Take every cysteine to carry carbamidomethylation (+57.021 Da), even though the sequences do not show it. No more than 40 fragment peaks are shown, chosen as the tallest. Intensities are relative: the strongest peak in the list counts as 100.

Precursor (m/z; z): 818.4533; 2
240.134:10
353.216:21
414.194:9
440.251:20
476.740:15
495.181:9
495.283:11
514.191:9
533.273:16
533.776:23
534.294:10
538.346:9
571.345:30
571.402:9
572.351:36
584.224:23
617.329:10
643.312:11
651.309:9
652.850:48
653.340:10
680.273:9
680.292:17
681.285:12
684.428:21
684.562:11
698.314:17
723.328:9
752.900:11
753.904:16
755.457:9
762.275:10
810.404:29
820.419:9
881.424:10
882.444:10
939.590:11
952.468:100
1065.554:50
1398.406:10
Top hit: PADNDALIAALPAALSL - highly likely
Modified residues: none
Elemental formula: C73H122N18O24
Calculated mass: 1634.8879 Da
Mass error: +2.5 ppm
Source protein: Histidinol-phosphate aminotransferase 2 (hisC2, Q9A5B6)
Residues: 362-378
Protein's organism: Caulobacter vibrioides
Precursor neutral mass: 1634.892 Da
Residues whose order the peaks leave open: P1-A6, P12-L17
Labelled peaks: b10 952.468; b11 1065.554; y6 571.345; b8 810.404; b6 584.224; internal AALP 353.216; y7 684.428; internal PAALS 440.251; b7-NH3 680.292; y10 939.590; b9 881.424; internal PAA 240.134; y8 755.457; internal NDAL 414.194; b5-H2O 495.181

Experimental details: This sample is of Caulobacter vibrioides NA1000 origin. Experimental condition: strain: NA1000; medium: PYE. Digestion enzyme: trypsin. These spectra were measured on timsTOF Pro.